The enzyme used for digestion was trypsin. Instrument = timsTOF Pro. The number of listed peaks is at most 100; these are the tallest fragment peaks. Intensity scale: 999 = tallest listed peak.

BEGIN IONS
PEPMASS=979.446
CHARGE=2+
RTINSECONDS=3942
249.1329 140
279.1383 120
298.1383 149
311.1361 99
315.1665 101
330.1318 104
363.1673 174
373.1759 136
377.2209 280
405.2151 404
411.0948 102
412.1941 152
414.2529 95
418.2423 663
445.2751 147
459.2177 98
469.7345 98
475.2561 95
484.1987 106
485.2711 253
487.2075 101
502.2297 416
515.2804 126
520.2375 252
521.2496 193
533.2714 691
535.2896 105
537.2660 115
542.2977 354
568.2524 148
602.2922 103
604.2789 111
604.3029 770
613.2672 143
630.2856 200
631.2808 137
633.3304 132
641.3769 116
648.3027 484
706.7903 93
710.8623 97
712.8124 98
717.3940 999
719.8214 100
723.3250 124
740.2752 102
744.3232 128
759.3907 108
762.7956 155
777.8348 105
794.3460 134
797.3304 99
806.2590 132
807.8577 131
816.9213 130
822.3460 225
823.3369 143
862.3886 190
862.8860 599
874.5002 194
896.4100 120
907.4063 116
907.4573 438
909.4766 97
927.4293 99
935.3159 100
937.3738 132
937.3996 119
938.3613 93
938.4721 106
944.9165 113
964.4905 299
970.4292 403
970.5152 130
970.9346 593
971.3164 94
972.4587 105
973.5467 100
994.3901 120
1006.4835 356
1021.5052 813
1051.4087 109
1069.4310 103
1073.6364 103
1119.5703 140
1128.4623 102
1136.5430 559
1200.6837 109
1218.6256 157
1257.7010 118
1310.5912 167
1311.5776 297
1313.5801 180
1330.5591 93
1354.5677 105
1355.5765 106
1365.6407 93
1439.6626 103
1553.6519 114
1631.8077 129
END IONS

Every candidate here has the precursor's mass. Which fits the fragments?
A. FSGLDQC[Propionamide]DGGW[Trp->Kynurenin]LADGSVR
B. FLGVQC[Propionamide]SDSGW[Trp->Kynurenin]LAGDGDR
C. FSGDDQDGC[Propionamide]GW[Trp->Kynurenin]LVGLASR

A; FSGLDQC[Propionamide]DGGW[Trp->Kynurenin]LADGSVR.

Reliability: probable
Peak identities: 418.2423 -> y(4), 533.2714 -> y(5), 604.3029 -> y(6), 717.3940 -> y(7), 907.4573 -> y(8), 964.4905 -> y(9), 1021.5052 -> y(10), 1136.5430 -> y(11), 1310.5912 -> y(12), 719.8214 -> y(13)++, 1553.6519 -> y(14), 862.3886 -> y(16)++, 405.2151 -> b(4), 520.2375 -> b(5), 648.3027 -> b(6), 822.3460 -> b(7), 937.3738 -> b(8), 994.3901 -> b(9), 1051.4087 -> b(10), 1354.5677 -> b(12), 502.2297 -> b(5)-H2O, 630.2856 -> b(6)-H2O, 631.2808 -> b(6)-NH3, 377.2209 -> a(4), 794.3460 -> a(7), 970.4292 -> precursor-H2O++, 970.9346 -> precursor-NH3++, 1355.5765 -> b(12) isotope